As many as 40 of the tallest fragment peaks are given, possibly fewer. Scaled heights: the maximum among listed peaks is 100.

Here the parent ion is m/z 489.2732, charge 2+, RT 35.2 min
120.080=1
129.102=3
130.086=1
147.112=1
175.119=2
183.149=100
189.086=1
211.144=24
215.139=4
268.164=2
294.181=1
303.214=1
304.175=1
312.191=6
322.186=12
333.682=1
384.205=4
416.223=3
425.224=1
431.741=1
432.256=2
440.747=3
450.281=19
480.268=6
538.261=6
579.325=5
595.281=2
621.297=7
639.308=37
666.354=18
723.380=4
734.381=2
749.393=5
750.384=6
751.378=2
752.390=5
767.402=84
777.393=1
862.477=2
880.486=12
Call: PITSEFRK
Probability: 99%
Runners-up: none found
Molecular formula: C44H72N12O13
Error: -2.4 ppm
Explained intensity: 79%
Source protein: AMMECR1-like protein (AMMECR1L, Q6DCA0)
Observed mass: 976.532 Da
Order taken from the database: none
Peak annotations:
120.080=1 [immonium F]
129.102=3 [y(1)-18]
130.086=1 [y(1)-17]
147.112=1 [y(1)]
175.119=2 [?]
183.149=100 [a(2)]
189.086=1 [int. TS]
211.144=24 [b(2)]
215.139=4 [int. IT]
268.164=2 [?]
294.181=1 [b(3)-18]
303.214=1 [y(2)]
304.175=1 [int. FR]
312.191=6 [b(3)]
322.186=12 [?]
333.682=1 [y(5)^2]
384.205=4 [y(6)^2]
416.223=3 [b(7)^2]
425.224=1 [?]
431.741=1 [y(7)-18^2]
432.256=2 [?]
440.747=3 [y(7)^2]
450.281=19 [y(3)]
480.268=6 [precursor-18^2]
538.261=6 [?]
579.325=5 [y(4)]
595.281=2 [?]
621.297=7 [?]
639.308=37 [?]
666.354=18 [y(5)]
723.380=4 [?]
734.381=2 [?]
749.393=5 [y(6)-18]
750.384=6 [y(6)-17]
751.378=2 [?]
752.390=5 [?]
767.402=84 [y(6)]
777.393=1 [?]
862.477=2 [y(7)-18]
880.486=12 [y(7)]

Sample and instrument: The biological source of the sample is Homo sapiens. Note that fragmentation was by HCD.